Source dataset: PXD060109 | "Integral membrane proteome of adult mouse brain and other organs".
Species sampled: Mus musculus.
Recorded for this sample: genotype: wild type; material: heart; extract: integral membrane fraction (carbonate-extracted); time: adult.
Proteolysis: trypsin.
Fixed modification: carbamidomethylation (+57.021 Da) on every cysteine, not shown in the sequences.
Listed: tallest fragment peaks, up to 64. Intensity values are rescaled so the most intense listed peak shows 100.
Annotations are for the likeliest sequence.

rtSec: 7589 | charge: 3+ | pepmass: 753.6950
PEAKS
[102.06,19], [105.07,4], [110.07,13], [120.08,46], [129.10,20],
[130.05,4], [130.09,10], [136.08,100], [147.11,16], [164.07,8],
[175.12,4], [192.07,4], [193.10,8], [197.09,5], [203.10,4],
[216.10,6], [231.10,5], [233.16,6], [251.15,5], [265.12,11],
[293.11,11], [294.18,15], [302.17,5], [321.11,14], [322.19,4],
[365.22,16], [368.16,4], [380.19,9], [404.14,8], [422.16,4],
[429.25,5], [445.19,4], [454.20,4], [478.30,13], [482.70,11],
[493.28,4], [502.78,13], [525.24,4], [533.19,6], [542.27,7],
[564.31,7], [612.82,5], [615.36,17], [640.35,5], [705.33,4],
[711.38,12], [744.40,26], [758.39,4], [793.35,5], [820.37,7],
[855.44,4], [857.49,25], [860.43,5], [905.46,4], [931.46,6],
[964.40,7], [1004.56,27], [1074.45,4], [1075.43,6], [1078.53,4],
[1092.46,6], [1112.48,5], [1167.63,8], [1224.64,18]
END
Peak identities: 147.11 y1 | 294.18 y2 | 365.22 y3 | 478.30 y4 | 615.36 y5 | 744.40 y6 | 857.49 y7 | 429.25 y7++ | 1004.56 y8 | 502.78 y8++ | 1167.63 y9 | 1224.64 y10 | 612.82 y10++ | 192.07 b1 | 321.11 b2 | 422.16 b3 | 454.20 b7++ | 964.40 b8 | 482.70 b8++ | 1092.46 b10 | 129.10 y1-H2O | 130.09 y1-NH3 | 404.14 b3-H2O | 533.19 b4-H2O | 445.19 b7-H2O++ | 1074.45 b10-H2O | 1075.43 b10-NH3 | 164.07 a1 | 293.11 a2 | 203.10 internal-ET-CO | 231.10 internal-ET | 251.15 internal-HL | 322.19 internal-HLA | 368.16 internal-GYF | 380.19 internal-LEH | 493.28 internal-LEHL | 102.06 imm. E | 110.07 imm. H | 120.08 imm. F | 136.08 imm. Y
Peptide: (+27.99)-YETEKNNGAGYFLEHLAFK
Match probability: 0.85
Modified residues: formylation on the N-terminus | Molecular formula: C104H147N25O32 | Calculated monoisotopic mass: 2258.0644 Da | Matched intensity: 80% | Bonds covered: 15 of 18 | Protein's organism: Mus musculus